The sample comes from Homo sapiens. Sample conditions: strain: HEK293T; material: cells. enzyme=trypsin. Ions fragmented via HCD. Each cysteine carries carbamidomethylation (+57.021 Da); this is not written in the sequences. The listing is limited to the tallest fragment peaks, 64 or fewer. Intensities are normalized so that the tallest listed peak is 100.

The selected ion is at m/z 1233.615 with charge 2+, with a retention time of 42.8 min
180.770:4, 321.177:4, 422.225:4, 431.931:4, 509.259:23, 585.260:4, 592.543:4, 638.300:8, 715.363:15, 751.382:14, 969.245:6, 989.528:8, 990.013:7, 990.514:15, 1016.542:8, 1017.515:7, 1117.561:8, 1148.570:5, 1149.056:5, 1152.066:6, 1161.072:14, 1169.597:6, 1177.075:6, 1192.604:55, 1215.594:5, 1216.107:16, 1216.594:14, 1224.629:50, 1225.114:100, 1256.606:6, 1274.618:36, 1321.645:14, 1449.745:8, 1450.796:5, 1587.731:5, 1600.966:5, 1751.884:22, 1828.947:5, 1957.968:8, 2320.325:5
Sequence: IGSTENISNTKEPSEKLESTSSK (confident)
PTMs: none; Formula: C101H172N28O43; Bonds covered: 13 of 22; Measured neutral mass: 2465.215 Da; Order not fixed by the main ion series: S3-E5, N6-I7, S8-T10, P13-E15, S21-K23
Fragment annotation: 321.177 -> y3 | 422.225 -> y4 | 509.259 -> y5 | 585.260 -> b6-NH3 | 638.300 -> y6 | 715.363 -> b7 | 751.382 -> y7 | 990.013 -> y18^2+ | 990.514 -> y9-H2O | 1148.570 -> y21^2+ | 1152.066 -> b22-NH3^2+ | 1177.075 -> y22^2+ | 1192.604 -> y11 | 1224.629 -> precursor-H2O^2+ | 1225.114 -> precursor-NH3^2+ | 1256.606 -> b12-H2O | 1274.618 -> b12 | 1321.645 -> y12 | 1449.745 -> y13 | 1587.731 -> b15 | 1751.884 -> y16 | 1828.947 -> b17 | 1957.968 -> b18